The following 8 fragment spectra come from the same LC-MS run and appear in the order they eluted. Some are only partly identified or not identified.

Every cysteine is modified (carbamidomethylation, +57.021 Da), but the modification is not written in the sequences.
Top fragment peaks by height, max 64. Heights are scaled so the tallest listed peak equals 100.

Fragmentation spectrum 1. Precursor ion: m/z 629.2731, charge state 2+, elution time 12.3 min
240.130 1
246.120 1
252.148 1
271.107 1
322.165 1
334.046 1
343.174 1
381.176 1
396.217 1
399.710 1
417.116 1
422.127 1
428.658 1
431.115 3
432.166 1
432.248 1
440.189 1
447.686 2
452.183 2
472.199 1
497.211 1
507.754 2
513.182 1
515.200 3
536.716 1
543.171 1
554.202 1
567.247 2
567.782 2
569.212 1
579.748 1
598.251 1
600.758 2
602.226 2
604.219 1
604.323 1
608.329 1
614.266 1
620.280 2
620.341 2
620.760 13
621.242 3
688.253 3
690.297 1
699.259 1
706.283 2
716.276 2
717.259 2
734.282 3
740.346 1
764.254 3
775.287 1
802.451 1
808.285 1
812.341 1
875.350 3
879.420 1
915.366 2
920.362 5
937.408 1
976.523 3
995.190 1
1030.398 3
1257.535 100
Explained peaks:
915.366  y7
1030.398  y8
343.174  b3
734.282  b7
920.362  b8
716.276  b7-H2O
717.259  b7-NH3
620.760  parent-NH3^2
1257.535  parent
Best candidate: RADGSCSWYR (90%)
Modifications: only the fixed ones
Monoisotopic mass: 1256.5357 Da
Bond coverage: 4 of 9
Residues whose order the peaks leave open: R1-A2, G4-S7, Y9-R10

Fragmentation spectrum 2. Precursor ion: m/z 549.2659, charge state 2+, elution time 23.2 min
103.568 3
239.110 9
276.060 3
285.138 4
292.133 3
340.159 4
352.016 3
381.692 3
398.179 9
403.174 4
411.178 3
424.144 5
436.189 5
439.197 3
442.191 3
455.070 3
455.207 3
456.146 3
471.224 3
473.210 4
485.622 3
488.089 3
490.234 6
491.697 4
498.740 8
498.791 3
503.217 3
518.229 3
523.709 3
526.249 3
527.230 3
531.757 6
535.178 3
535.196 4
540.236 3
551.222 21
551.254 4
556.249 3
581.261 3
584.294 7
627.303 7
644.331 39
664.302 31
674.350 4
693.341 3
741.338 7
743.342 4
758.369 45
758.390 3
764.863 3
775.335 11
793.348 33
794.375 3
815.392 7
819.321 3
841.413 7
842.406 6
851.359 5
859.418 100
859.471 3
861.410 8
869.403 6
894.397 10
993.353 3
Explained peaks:
644.331  y4
758.369  y5
859.418  y6
498.740  y7^2
239.110  b2
340.159  b3
551.254  b5
627.303  y4-NH3
741.338  y5-NH3
841.413  y6-H2O
490.234  y7-NH3^2
436.189  b4-H2O
398.179  int(NPW)
Best candidate: THTNPWWR (99%)
Modifications: none
Monoisotopic mass: 1096.5203 Da
Bond coverage: 5 of 7
Residues whose order the peaks leave open: W6-R8

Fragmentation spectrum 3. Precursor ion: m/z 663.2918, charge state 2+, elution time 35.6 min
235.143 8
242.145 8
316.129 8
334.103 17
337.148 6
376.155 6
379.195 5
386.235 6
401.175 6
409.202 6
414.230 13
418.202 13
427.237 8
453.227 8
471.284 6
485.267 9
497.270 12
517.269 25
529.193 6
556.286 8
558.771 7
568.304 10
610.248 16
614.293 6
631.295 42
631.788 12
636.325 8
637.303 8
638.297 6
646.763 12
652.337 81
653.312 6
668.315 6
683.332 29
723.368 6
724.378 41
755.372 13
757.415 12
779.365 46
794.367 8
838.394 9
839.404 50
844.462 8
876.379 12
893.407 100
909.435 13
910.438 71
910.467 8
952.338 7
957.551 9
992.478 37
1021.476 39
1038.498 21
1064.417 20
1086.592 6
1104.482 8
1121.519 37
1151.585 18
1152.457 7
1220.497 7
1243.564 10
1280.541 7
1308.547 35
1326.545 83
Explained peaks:
418.202  y3
517.269  y4
779.365  y6
893.407  y7
992.478  y8
1121.519  y9
334.103  b3
401.175  y3-NH3
614.293  y5-H2O
876.379  y7-NH3
1104.482  y9-NH3
631.295  parent-CH4SO^2
Best candidate: GM[Oxidation]EVNFDVQDR (99%)
Modifications: oxidation on M2
Monoisotopic mass: 1324.5718 Da
Bond coverage: 6 of 10
Source protein: Metalloendopeptidase (LOC116041850, A0A8C9YZX4)
Residues whose order the peaks leave open: G1-M2, F6-D7, Q9-R11

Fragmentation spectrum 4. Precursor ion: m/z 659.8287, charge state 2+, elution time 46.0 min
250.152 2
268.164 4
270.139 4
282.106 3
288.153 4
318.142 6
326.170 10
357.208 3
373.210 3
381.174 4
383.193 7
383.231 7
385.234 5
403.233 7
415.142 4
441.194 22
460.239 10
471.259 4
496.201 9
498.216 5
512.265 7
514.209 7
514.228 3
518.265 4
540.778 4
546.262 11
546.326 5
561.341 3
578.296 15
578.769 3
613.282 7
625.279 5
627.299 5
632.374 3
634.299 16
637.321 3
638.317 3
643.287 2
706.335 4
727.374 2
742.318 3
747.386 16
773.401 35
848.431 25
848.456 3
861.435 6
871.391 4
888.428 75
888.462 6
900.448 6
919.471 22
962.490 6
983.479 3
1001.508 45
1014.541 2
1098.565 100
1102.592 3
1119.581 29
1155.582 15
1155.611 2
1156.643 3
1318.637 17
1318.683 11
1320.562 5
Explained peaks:
773.401  y7
888.428  y8
1001.508  y9
1098.565  y10
1155.582  y11
578.296  y11^2
318.142  b3
357.208  y3-H2O
871.391  y8-NH3
540.778  y10-H2O^2
268.164  int(GPL)
326.170  int(PLD)
383.193  int(GPLD)
415.142  int(DDPS)
441.194  int(PLDD)
625.279  int(PLDDPS)
Best candidate: YGPLDDPSVVEK (90%)
Modifications: none
Monoisotopic mass: 1317.6452 Da
Bond coverage: 5 of 11
Source protein: Glutathione peroxidase (gpx4a, A0A8D0CNF0)
Residues whose order the peaks leave open: D6-K12

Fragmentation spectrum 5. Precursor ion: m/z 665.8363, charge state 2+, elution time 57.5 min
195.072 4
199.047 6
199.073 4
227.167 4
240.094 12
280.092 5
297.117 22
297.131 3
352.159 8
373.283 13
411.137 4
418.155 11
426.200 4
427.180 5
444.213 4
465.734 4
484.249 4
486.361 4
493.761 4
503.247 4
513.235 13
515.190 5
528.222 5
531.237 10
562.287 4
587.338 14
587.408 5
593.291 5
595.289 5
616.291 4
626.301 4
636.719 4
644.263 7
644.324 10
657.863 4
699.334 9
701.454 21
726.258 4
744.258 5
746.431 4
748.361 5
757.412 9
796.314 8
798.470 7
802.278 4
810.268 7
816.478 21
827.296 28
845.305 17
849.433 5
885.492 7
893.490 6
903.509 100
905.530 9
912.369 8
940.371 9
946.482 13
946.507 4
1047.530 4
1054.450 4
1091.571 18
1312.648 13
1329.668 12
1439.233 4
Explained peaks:
373.283  y3
486.361  y4
587.408  y5
701.454  y6
816.478  y7
903.509  y8
1091.571  y10
240.094  b2
297.117  b3
515.190  b5
744.258  b7
845.305  b8
798.470  y7-H2O
885.492  y8-H2O
280.092  b3-NH3
411.137  b4-NH3
726.258  b7-H2O
827.296  b8-H2O
940.371  b9-H2O
1054.450  b10-NH3
418.155  int(SDNT)
Best candidate: [Gln->pyro-Glu]-QQGMSDNTIIIK (99%)
Modifications: cyclisation to pyroglutamate on the N-terminus
Monoisotopic mass: 1329.6599 Da
Bond coverage: 8 of 11
Source protein: Protein AMBP (LOC116035099, A0A8C9X698)
Residues whose order the peaks leave open: Q1-Q2, I10-K12

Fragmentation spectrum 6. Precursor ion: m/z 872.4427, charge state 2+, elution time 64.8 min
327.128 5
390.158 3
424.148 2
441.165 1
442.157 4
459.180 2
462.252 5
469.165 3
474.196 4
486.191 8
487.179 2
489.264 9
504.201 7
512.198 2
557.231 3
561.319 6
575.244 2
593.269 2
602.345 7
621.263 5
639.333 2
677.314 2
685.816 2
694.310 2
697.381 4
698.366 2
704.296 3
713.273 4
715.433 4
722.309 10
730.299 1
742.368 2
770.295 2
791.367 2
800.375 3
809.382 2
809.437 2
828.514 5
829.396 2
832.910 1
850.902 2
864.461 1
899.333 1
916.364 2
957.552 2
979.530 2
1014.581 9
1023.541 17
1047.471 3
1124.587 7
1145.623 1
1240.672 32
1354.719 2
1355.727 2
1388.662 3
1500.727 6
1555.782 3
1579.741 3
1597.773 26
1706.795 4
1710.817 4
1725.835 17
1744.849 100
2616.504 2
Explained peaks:
489.264  y5
602.345  y6
715.433  y7
828.514  y8
957.552  y9
1014.581  y10
1240.672  y12
1354.719  y13
1555.782  y15
390.158  b4
504.201  b5
730.299  b7
916.364  b9
1597.773  b16
486.191  b5-H2O
487.179  b5-NH3
713.273  b7-NH3
770.295  b8-NH3
899.333  b9-NH3
1579.741  b16-H2O
639.333  int(PEGELL)
1355.727  y13 13C
Best candidate: TSNSNPEGELLLGGIDK (99%)
Modifications: none
Monoisotopic mass: 1742.8687 Da
Bond coverage: 10 of 16
Source protein: Nothepsin (nots, A0A8C9Z5Q9)
Residues whose order the peaks leave open: T1-S2, N3-S4, P6-E7, G13-D16
Likely co-fragmented peptide: FPNDFTPEVHVSLDK, 2+, precursor 872.93. Ions: y4 462.252, b4 474.196, y5 561.319, b5 621.263, b6 722.309, y9 1023.541, b9 1047.471, y10 1124.587, y13 1500.727

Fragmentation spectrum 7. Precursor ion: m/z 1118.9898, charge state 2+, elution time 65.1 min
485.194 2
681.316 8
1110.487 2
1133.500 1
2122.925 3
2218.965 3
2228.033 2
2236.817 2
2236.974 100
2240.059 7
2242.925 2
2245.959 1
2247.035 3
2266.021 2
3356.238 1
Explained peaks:
2122.925  y18
485.194  b5
681.316  b7
1110.487  parent-NH3^2
2236.974  parent
Best candidate: NPDASPVPWCYTTDTEVER (60%)

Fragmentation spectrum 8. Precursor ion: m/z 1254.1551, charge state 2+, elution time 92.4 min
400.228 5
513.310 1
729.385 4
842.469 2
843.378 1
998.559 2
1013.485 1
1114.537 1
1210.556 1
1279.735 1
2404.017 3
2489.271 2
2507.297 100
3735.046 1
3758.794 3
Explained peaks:
400.228  y4
513.310  y5
729.385  y7
842.469  y8
998.559  y10
1279.735  y13
843.378  b8
1013.485  b10
1114.537  b11
1210.556  b12-H2O
2507.297  parent
Best candidate: IGNSLQDDGITNPLAGVISEIPAGR (90%)
Modifications: none
Monoisotopic mass: 2506.3027 Da
Bond coverage: 9 of 24
Residues whose order the peaks leave open: I1-D8, G9-I10, P13-A15, G16-V17, S19-E20, P22-R25

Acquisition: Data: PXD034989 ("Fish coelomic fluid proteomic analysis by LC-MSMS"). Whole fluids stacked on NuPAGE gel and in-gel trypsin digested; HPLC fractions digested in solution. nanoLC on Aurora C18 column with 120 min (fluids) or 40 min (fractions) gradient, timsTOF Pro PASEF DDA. Proteolytic enzyme: trypsin. Recorded on timsTOF Pro.